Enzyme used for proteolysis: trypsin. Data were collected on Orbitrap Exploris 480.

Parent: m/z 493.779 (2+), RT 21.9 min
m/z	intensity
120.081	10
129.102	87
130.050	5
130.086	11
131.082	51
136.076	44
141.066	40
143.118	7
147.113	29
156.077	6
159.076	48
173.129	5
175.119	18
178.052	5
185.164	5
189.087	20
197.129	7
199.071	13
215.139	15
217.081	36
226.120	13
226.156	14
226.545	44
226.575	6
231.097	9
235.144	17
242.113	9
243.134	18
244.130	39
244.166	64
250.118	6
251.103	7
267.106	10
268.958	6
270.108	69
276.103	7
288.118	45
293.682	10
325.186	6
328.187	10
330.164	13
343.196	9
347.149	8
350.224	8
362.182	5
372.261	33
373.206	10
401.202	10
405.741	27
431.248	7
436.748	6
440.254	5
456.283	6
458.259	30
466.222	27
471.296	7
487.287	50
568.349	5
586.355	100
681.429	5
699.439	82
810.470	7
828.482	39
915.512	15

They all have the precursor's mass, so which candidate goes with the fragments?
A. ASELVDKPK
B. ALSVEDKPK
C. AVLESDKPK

ASELVDKPK, choice A. Per candidate, the matched b and y ions number 14 for A, 6 for B and 6 for C.

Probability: 0.99
Labelled peaks: y1-H2O at 129.102 | y1-NH3 at 130.086 | a2 at 131.082 | b2-H2O at 141.066 | y1 at 147.113 | b2 at 159.076 | internal SE-CO at 189.087 | internal SE-H2O at 199.071 | internal EL-CO at 215.139 | internal SE at 217.081 | y2-H2O at 226.156 | y4-H2O^2+ at 235.144 | internal EL at 243.134 | internal DK at 244.130 | y2 at 244.166 | b3-H2O at 270.108 | b3 at 288.118 | y5^2+ at 293.682 | internal LVD at 328.187 | internal SEL at 330.164 | internal VDK at 343.196 | y6^2+ at 350.224 | y3 at 372.261 | a4 at 373.206 | b4 at 401.202 | y7-H2O^2+ at 405.741 | internal LVDK at 456.283 | y8^2+ at 458.259 | y4 at 487.287 | y5-H2O at 568.349 | y5 at 586.355 | y6-H2O at 681.429 | y6 at 699.439 | y7-H2O at 810.470 | y7 at 828.482 | y8 at 915.512